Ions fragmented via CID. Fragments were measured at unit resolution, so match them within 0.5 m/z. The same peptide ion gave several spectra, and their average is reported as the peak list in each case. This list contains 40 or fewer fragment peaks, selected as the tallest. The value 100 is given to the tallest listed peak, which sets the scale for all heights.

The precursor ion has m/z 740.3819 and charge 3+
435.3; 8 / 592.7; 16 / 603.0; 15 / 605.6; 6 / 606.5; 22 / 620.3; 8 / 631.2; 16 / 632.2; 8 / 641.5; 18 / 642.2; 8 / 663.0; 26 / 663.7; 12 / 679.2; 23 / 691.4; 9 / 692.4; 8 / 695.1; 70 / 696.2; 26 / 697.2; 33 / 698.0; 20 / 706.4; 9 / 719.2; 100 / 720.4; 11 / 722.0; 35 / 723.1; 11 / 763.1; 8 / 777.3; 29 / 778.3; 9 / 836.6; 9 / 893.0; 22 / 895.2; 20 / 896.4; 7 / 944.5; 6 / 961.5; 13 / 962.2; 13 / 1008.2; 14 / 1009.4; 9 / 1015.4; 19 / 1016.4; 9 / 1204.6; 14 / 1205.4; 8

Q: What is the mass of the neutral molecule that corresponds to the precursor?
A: 2218.124 Da, the result of (m/z minus 1.00728) times 3.

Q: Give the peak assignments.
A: 695.1 -> y5, 895.2 -> y7 +SI, 1008.2 -> y8 +L, 1204.6 -> y10 +PV, 603.0 -> y10(2+), 722.0 -> y12(2+) +TH, 836.6 -> y14(2+) +ND, 893.0 -> y15(2+) +L, 961.5 -> y16(2+) +H, 641.5 -> y16(3+), 679.2 -> y17(3+) +I, 435.3 -> b4, 777.3 -> b7 +LND, 1015.4 -> b9 +TH, 606.5 -> b11(2+) +PV, 663.0 -> b12(2+) +L, 706.4 -> b13(2+) +S, 763.1 -> b14(2+) +I, 697.2 -> b13-H2O(2+), 696.2 -> y5 13C, 778.3 -> b7 13C, 1016.4 -> b9 13C, 1205.4 -> y10 13C

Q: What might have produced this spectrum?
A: IAIHLNDTHPVLSIPEM(ox)M(ox)R
Posterior probability: 99%
Close rivals: none found

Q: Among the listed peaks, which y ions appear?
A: y5, y7, y8, y10, y12, y14, y15, y16 and y17.

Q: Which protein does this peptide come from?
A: Glycogen phosphorylase (glgP, P0AC86), residues 315 to 333.